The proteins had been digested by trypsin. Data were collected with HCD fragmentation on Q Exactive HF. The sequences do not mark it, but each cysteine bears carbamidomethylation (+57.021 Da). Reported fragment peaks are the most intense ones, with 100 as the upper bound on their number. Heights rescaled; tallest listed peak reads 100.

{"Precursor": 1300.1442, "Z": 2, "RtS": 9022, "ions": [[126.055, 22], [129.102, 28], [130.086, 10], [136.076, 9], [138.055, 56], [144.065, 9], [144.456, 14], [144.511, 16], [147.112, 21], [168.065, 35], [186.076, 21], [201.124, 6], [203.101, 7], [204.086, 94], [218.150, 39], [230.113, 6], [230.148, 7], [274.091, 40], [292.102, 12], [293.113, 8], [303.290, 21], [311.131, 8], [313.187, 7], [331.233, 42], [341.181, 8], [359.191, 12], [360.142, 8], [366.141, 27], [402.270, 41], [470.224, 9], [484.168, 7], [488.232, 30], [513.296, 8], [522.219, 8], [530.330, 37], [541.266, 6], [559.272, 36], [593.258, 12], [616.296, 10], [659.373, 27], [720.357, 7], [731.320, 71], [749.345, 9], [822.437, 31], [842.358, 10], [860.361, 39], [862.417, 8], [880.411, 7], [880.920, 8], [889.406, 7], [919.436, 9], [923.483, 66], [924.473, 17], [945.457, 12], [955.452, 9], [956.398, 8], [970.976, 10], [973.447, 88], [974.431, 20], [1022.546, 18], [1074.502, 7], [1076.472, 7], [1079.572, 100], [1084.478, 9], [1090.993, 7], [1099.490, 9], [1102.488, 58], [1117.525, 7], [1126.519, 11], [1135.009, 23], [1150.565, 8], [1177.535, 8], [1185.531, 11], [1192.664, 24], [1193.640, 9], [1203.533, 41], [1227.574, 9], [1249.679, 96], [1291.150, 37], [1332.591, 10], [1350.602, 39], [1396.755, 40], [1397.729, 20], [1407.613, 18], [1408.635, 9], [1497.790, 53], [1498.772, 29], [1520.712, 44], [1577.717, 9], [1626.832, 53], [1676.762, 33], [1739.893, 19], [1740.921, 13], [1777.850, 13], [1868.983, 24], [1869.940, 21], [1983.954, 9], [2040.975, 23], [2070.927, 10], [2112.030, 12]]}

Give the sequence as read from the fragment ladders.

A neutral mass of 2598.274 Da follows from the precursor at m/z 1300.1442 with charge 2+.

The y-ion series, read from the C-terminus, with a start of 19.018 (water plus a proton):
y1 147.112: +128.094 = K
y2 218.150: +71.038 = A
y3 331.233: +113.083 = L/I
y4 402.270: +71.037 = A
y5 530.330: +128.060 = Q
y6 659.373: +129.043 = E
y7 822.437: +163.064 = Y
y8 923.483: +101.046 = T
y9 1022.546: +99.063 = V
y10 1079.572: +57.026 = G
y11 1192.664: +113.092 = L/I
y12 1249.679: +57.015 = G
y13 1396.755: +147.076 = F
y14 1497.790: +101.035 = T
y15 1626.832: +129.042 = E
y ion 2112.030: +485.198 = residues not identified by this step
Remainder from the last y ion to MH+: 487.25 = residues not identified by this step

b series read N-terminus first; origin at a proton (1.007):
b2 230.148: +229.141 = possibly K + T
b3 359.191: +129.043 = E
b4 488.232: +129.041 = E
b5 559.272: +71.040 = A
b6 616.296: +57.024 = G
b7 731.320: +115.024 = D
b8 860.361: +129.041 = E
b9 973.447: +113.086 = L/I
b10 1102.488: +129.041 = E
b11 1203.533: +101.045 = T
b12 1350.602: +147.069 = F
b13 1407.613: +57.011 = G
b14 1520.712: +113.099 = L/I
b15 1577.717: +57.005 = G
b17 1777.850: +200.133 = possibly L/I + S, or T + V

Together the steps give [gap 229.141]EEAGDELETFGLGVTYEQALAK, with each open stretch written as its mass. Read L as L or I.

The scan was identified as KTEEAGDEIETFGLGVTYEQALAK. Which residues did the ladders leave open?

KT accounts for the 229.141 gap (calc. 229.143).
Its calculated mass is 2598.270 Da, and the precursor gives 2598.274.

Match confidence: almost certain, 99%
Interpreted peaks:
| m/z | ion |
|---|---|
| 129.102 | y(1)-H2O |
| 130.086 | y(1)-NH3 |
| 136.076 | immonium Y |
| 147.112 | y(1) |
| 201.124 | y(2)-NH3 |
| 218.150 | y(2) |
| 230.148 | b(2) |
| 293.113 | int(YE) |
| 313.187 | int(QAL) |
| 331.233 | y(3) |
| 341.181 | b(3)-H2O |
| 359.191 | b(3) |
| 360.142 | int(TEE) |
| 402.270 | y(4) |
| 470.224 | b(4)-H2O |
| 488.232 | b(4) |
| 513.296 | y(5)-NH3 |
| 522.219 | int(TYEQ) |
| 530.330 | y(5) |
| 541.266 | b(5)-H2O |
| 559.272 | b(5) |
| 616.296 | b(6) |
| 659.373 | y(6) |
| 731.320 | b(7) |
| 822.437 | y(7) |
| 842.358 | b(8)-H2O |
| 860.361 | b(8) |
| 880.411 | b(17)-H2O^2+ |
| 880.920 | b(17)-NH3^2+ |
| 923.483 | y(8) |
| 945.457 | a(9) |
| 973.447 | b(9) |
| 1022.546 | y(9) |
| 1079.572 | y(10) |
| 1084.478 | b(10)-H2O |
| 1090.993 | b(20)-NH3^2+ |
| 1102.488 | b(10) |
| 1126.519 | b(21)-NH3^2+ |
| 1135.009 | b(21)^2+ |
| 1185.531 | b(11)-H2O |
| 1192.664 | y(11) |
| 1203.533 | b(11) |
| 1227.574 | y(23)-NH3^2+ |
| 1249.679 | y(12) |
| 1291.150 | precursor-H2O^2+ |
| 1332.591 | b(12)-H2O |
| 1350.602 | b(12) |
| 1396.755 | y(13) |
| 1407.613 | b(13) |
| 1497.790 | y(14) |
| 1520.712 | b(14) |
| 1577.717 | b(15) |
| 1626.832 | y(15) |
| 1739.893 | y(16) |
| 1777.850 | b(17) |
| 1868.983 | y(17) |
| 2112.030 | y(20) |